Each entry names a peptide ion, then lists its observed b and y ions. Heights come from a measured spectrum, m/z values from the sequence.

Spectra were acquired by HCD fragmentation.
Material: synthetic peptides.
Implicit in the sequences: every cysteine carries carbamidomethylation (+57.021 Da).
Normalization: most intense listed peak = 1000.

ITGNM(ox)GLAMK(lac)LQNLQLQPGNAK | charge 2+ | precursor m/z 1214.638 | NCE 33
332.1928 : 44 "y3"
389.2143 : 85 "y4"
486.2671 : 1000 "y5"
614.3256 : 71 "y6"
727.4097 : 74 "y7"
968.5524 : 50 "y9"
1082.5953 : 70 "y10"
1210.6538 : 74 "y11"
1323.7379 : 94 "y12"

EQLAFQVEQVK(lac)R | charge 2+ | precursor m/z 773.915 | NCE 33
175.1190 : 303 "y1"
258.1085 : 44 "b2"
371.1925 : 17 "b3"
589.2980 : 616 "b5"
717.3566 : 238 "b6"
731.4046 : 659 "y5"
816.4250 : 57 "b7"
830.4730 : 300 "y6"
958.5316 : 1000 "y7"

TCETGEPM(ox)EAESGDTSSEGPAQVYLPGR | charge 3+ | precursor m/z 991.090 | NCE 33
175.1190 : 138 "y1"
232.1404 : 29 "y2"
329.1932 : 1000 "y3"
442.2773 : 281 "y4"
500.7823 : 45 "y9++"
549.1973 : 49 "b5"
605.3406 : 357 "y5"
704.4090 : 237 "y6"
832.4676 : 102 "y7"
903.5047 : 47 "y8"
1000.5574 : 245 "y9"
1057.5789 : 348 "y10"
1186.6215 : 80 "y11"
1273.6536 : 92 "y12"
1360.6855 : 73 "y13"
1395.5039 : 14 "b13"
1461.7333 : 30 "y14"
1633.7816 : 15 "y16"
1720.8137 : 15 "y17"

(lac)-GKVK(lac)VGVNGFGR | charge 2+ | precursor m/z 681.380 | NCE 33
130.0499 : 13 "b1"
175.1190 : 170 "y1"
232.1404 : 59 "y2"
258.1448 : 1000 "b2"
357.2133 : 475 "b3"
379.2088 : 38 "y3"
436.2303 : 854 "y4"
557.3293 : 201 "b4"
649.3416 : 15 "y6"
656.3978 : 37 "b5"
713.4192 : 21 "b6"

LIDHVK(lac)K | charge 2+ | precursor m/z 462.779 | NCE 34
147.1128 : 181 "y1"
227.1754 : 136 "b2"
240.1343 : 10 "b4++"
292.1818 : 224 "y4++"
342.2024 : 49 "b3"
347.2289 : 871 "y2"
349.6952 : 376 "y5++"
406.2372 : 212 "y6++"
446.2973 : 510 "y3"
479.2613 : 83 "b4"
578.3297 : 86 "b5"
583.3562 : 464 "y4"
698.3832 : 1000 "y5"
778.4457 : 44 "b6"
811.4672 : 265 "y6"

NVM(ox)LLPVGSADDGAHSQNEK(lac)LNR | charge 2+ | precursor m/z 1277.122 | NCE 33
175.1190 : 95 "y1"
214.1186 : 146 "b2"
289.1619 : 40 "y2"
361.1540 : 1000 "b3"
402.2459 : 46 "y3"
474.2381 : 605 "b4"
587.3221 : 161 "b5"
602.3621 : 97 "y4"
845.4476 : 56 "y6"
885.9037 : 70 "y16++"
973.5061 : 54 "y7"
983.9643 : 368 "y18++"
1040.5063 : 80 "y19++"
1060.5382 : 220 "y8"
1197.5970 : 136 "y9"
1268.6342 : 36 "y10"
1325.6556 : 369 "y11"
1440.6826 : 195 "y12"
1555.7096 : 75 "y13"
1626.7467 : 64 "y14"
1770.8002 : 137 "y16"
1966.9213 : 450 "y18"

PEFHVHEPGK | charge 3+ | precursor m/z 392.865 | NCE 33
147.1128 : 398 "y1"
151.0972 : 14 "y3++"
204.1343 : 381 "y2"
227.1026 : 82 "b2"
284.1479 : 24 "y5++"
402.2116 : 582 "y7++"
430.2296 : 1000 "y4"
475.7458 : 167 "y8++"
567.2885 : 199 "y5"
666.3569 : 206 "y6"
803.4158 : 279 "y7"
950.4843 : 20 "y8"

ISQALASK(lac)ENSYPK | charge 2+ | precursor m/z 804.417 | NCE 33
147.1128 : 107 "y1"
201.1234 : 111 "b2"
244.1656 : 600 "y2"
329.1819 : 186 "b3"
400.2191 : 444 "b4"
407.2289 : 159 "y3"
469.2349 : 18 "y7++"
494.2609 : 111 "y4"
512.7509 : 17 "y8++"
513.3031 : 43 "b5"
584.3402 : 17 "b6"
608.3038 : 171 "y5"
737.3464 : 200 "y6"
937.4625 : 238 "y7"
1024.4945 : 724 "y8"
1095.5317 : 1000 "y9"
1208.6157 : 532 "y10"
1279.6528 : 367 "y11"
1407.7114 : 39 "y12"
1494.7434 : 37 "y13"

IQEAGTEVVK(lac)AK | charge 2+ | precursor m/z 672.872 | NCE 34
147.1128 : 116 "y1"
218.1499 : 184 "y2"
242.1499 : 1000 "b2"
371.1925 : 328 "b3"
418.2660 : 559 "y3"
442.2296 : 41 "b4"
499.2511 : 9 "b5"
517.3344 : 279 "y4"
599.8193 : 92 "b11++"
616.4028 : 163 "y5"
745.4454 : 95 "y6"
846.4931 : 51 "y7"
903.5146 : 168 "y8"
974.5517 : 134 "y9"
1103.5942 : 117 "y10"
1198.6313 : 33 "b11"

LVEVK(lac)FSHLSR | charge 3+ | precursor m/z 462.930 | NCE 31
175.1190 : 514 "y1"
213.1598 : 487 "b2"
256.6506 : 45 "y4++"
262.1510 : 443 "y2"
300.1666 : 161 "y5++"
321.1971 : 12 "b5++"
342.2024 : 62 "b3"
373.7008 : 110 "y6++"
375.2350 : 272 "y3"
441.2708 : 11 "b4"
473.7589 : 678 "y7++"
512.2939 : 255 "y4"
523.2931 : 219 "y8++"
563.3188 : 47 "b9++"
587.8144 : 396 "y9++"
599.3260 : 513 "y5"
637.3486 : 184 "y10++"
746.3944 : 1000 "y6"
946.5105 : 349 "y7"
1012.5462 : 23 "b8"
1045.5789 : 71 "y8"
1174.6215 : 4 "y9"

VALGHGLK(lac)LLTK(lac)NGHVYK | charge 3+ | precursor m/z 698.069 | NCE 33
147.1128 : 315 "y1"
171.1128 : 235 "b2"
302.1661 : 91 "y5++"
310.1761 : 313 "y2"
409.2445 : 176 "y3"
424.7531 : 467 "b8++"
478.2773 : 189 "b5"
481.2951 : 62 "b9++"
535.2987 : 78 "b6"
546.3035 : 122 "y4"
588.3610 : 80 "b11++"
603.3250 : 405 "y5"
648.3828 : 256 "b7"
848.4988 : 1000 "b8"
961.5829 : 989 "b9"
1074.6670 : 240 "b10"
1175.7147 : 95 "b11"

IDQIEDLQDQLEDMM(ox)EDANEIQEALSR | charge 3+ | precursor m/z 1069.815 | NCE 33
175.1190 : 221 "y1"
229.1183 : 189 "b2"
262.1510 : 512 "y2"
357.1768 : 1000 "b3"
375.2350 : 318 "y3"
446.2722 : 413 "y4"
470.2609 : 172 "b4"
575.3148 : 414 "y5"
599.3035 : 168 "b5"
703.3734 : 819 "y6"
714.3304 : 394 "b6"
816.4574 : 574 "y7"
827.4146 : 137 "b7"
945.5000 : 351 "y8"
955.4731 : 91 "b8"
1059.5430 : 596 "y9"
1130.5801 : 440 "y10"
1198.5586 : 115 "b10"
1245.6069 : 471 "y11"
1374.6495 : 356 "y12"
1440.6853 : 89 "b12"
1521.6849 : 106 "y13"